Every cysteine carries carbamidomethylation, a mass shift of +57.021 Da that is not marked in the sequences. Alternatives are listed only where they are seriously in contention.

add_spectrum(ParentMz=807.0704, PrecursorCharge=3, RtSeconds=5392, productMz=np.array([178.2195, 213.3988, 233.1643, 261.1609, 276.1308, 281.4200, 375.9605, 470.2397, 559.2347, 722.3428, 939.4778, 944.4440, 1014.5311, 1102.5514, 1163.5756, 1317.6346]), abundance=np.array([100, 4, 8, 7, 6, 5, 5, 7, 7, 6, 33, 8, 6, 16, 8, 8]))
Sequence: IFQALCK(+114.04)DNIYPAFQMFAK
ID confidence: 0.60
Annotation: {"233.1643": "a2", "261.1609": "b2", "470.2397": "y8²⁺", "939.4778": "y8", "1102.5514": "y9"}

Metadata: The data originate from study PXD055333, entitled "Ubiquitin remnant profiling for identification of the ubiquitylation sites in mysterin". Source organism: Homo sapiens. The sample: strain: HEK293T; material: cells; genotype: mysterin wild type overexpression; extract: K-ε-GG ubiquitin remnant peptide enrichment. Enzyme: trypsin. The peptide ions were fragmented by HCD; the mass spectrometer was Orbitrap Fusion Lumos.